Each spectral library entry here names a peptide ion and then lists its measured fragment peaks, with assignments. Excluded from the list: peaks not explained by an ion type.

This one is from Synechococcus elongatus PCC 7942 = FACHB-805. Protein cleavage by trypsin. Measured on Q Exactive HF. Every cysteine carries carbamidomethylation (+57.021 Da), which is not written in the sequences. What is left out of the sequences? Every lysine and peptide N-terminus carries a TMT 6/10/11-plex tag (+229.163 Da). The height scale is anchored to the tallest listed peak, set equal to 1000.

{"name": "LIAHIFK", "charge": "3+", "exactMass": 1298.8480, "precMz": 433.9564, "m_z": [110.072,527.375,523.344,456.338,120.081,230.170,343.254,376.276,636.430,664.434,332.721,315.259,209.103,499.380,428.343,181.108,185.128,322.187,157.134], "y": [1000,501,355,247,224,199,152,141,113,56,50,47,42,38,36,24,22,21,17], "assignment": ["immonium H","b3","y2","b2","immonium F","tag ion","b1","y1","y3","b4","b4^2","a1","internal AH","a3","a2","internal AH-28","internal IA","internal IAH","internal IA-28"]}
Posterior probability: 0.99

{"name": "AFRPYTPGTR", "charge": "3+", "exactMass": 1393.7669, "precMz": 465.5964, "m_z": [175.119,230.170,587.350,430.241,158.092,112.087,791.405,120.081,301.207,448.275,136.076,560.312,302.692,413.214,483.275,694.352,531.288,273.212], "y": [1000,627,406,398,307,291,289,239,229,209,194,183,152,152,90,89,86,71], "assignment": ["y1","tag ion","b3-17","y4","y1-17","immonium R-17","y7","immonium F","b1","b2","immonium Y","b8^2","b3^2","y4-17","b6^2","y6","y5","a1"]}
Posterior probability: 0.99

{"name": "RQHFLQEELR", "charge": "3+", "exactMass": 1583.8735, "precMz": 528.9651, "m_z": [110.072,120.081,175.119,288.203,230.170,317.685,787.431,158.092,584.825,674.346,497.303,520.305,634.362,649.347,399.732,456.274,934.499,326.198,112.087,271.177,546.288,511.790,417.245,657.318,391.219,386.273], "y": [1000,962,944,696,660,310,298,289,282,246,241,240,203,190,184,166,161,157,141,139,135,120,113,109,109,98], "assignment": ["immonium H","immonium F","y1","y2","tag ion","b3-17^2","y6","y1-17","b7^2","y5","b2-17","b6^2","b3-17","b8^2","b4^2","b5^2","y7","b3^2","immonium R-17","y2-17","y4","b6-17^2","y3","y5-17","b4-17^2","b1"]}
Posterior probability: 0.99

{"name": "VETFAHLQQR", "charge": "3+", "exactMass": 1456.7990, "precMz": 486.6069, "m_z": [110.072,230.170,120.081,544.320,559.329,175.119,706.398,777.434,458.281,431.236,681.379,341.193,678.402,329.239,158.093,752.416,286.151,531.334,251.150,541.319,112.087,223.155,301.244,303.177,749.440,688.387,209.104,414.209,430.286,457.751,413.225,242.150], "y": [1000,457,447,415,367,313,262,243,222,202,148,106,104,102,82,79,70,67,67,67,66,59,54,53,53,53,47,41,41,39,33,32], "assignment": ["immonium H","tag ion","immonium F","y4","b3","y1","b4","b5","b2","y3","y5","y5^2","a4","b1","y1-17","y6","y2-17","a3","internal HL","b3-18","immonium R-17","internal HL-28","a1","y2","a5","b4-18","internal AH","y3-17","a2","b6^2","y3-18","internal LQ"]}
Posterior probability: 0.99

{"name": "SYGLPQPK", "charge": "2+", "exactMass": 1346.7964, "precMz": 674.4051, "m_z": [230.170,473.329,136.076,376.276,537.287,650.371,698.442,622.377,317.203,875.484,480.266,289.207], "y": [1000,552,330,314,258,239,227,150,136,81,69,63], "assignment": ["tag ion","y2","immonium Y","y1","b3","b4","y4","a4","b1","b6","b2","a1"]}
Posterior probability: 0.99